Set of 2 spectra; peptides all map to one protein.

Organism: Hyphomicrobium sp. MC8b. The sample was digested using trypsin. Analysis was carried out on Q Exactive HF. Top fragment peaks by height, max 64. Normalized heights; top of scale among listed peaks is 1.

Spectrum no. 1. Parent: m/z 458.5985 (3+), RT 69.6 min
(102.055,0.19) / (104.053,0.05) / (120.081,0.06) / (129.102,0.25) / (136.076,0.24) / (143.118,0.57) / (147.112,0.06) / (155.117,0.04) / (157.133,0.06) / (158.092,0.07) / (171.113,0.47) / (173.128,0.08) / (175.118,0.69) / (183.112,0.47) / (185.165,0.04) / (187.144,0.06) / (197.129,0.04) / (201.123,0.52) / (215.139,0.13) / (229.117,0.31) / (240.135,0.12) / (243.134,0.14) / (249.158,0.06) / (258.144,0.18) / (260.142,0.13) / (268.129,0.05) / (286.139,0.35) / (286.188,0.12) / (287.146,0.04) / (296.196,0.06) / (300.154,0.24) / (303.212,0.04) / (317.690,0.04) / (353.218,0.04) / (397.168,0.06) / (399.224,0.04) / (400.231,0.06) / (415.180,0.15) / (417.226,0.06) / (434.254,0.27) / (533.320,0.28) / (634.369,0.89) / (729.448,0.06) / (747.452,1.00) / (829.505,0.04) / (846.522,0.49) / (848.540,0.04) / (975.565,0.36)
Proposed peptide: LDGLEVLTVMKR
Certainty: confident
Other candidates: none in contention
Peak annotations: [(747.452, "y6"), (634.369, "y5"), (175.118, "y1"), (143.118, "int. GL-CO"), (201.123, "a2"), (846.522, "y7"), (171.113, "int. GL"), (975.565, "y8"), (286.139, "b3"), (229.117, "b2"), (533.320, "y4"), (434.254, "y3"), (300.154, "int. GLE"), (102.055, "imm(E)"), (258.144, "a3"), (415.180, "int. DGLE"), (243.134, "int. LE"), (260.142, "int. MK"), (215.139, "int. LT"), (286.188, "y2-NH3"), (158.092, "y1-NH3"), (729.448, "y6-H2O"), (187.144, "int. LT-CO"), (417.226, "y3-NH3"), (104.053, "imm(M)"), (268.129, "b3-H2O"), (303.212, "y2"), (317.690, "y5++"), (399.224, "b4"), (197.129, "int. LT-H2O")]

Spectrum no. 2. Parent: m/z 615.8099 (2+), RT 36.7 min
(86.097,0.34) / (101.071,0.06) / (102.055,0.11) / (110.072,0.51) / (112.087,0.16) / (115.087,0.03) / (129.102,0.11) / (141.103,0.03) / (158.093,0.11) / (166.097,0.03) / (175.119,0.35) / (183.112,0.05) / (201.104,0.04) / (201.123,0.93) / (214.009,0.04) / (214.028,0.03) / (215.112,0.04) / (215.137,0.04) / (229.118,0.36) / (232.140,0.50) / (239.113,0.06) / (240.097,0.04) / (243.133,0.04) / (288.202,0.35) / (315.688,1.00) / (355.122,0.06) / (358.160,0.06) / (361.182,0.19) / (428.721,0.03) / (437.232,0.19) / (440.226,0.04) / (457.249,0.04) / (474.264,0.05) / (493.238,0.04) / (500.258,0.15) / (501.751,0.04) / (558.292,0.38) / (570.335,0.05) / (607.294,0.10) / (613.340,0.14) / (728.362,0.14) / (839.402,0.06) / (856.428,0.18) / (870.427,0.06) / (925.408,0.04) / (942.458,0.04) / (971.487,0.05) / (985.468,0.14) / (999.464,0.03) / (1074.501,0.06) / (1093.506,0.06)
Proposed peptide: DLEQDIREGR
Certainty: confident
Other candidates: none in contention
Peak annotations: [(315.688, "y5++"), (201.123, "a2"), (232.140, "y2"), (558.292, "y9++"), (229.118, "b2"), (175.119, "y1"), (86.097, "imm(L/I)"), (437.232, "y7++"), (361.182, "y3"), (856.428, "y7-NH3"), (112.087, "imm(R-NH3)"), (500.258, "y4-NH3"), (728.362, "y6-NH3"), (613.340, "y5-NH3"), (985.468, "y8-NH3"), (158.093, "y1-NH3"), (102.055, "imm(E)"), (607.294, "parent-NH3++"), (101.071, "imm(Q)"), (358.160, "b3"), (870.427, "b7"), (215.112, "y2-NH3"), (215.137, "int. LE-CO"), (243.133, "int. LE"), (501.751, "y8++"), (493.238, "y8-NH3++"), (999.464, "b8"), (428.721, "y7-NH3++")]

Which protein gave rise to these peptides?
Two-component system, NtrC family, nitrogen regulation response regulator NtrX (SAMN04488557_4015, A0A1I7NWG6, Hyphomicrobium facile).

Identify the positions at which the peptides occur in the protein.
LDGLEVLTVMKR (61-72), DLEQDIREGR (282-291).

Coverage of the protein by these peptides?
5% of the protein: 22 of 466 residues.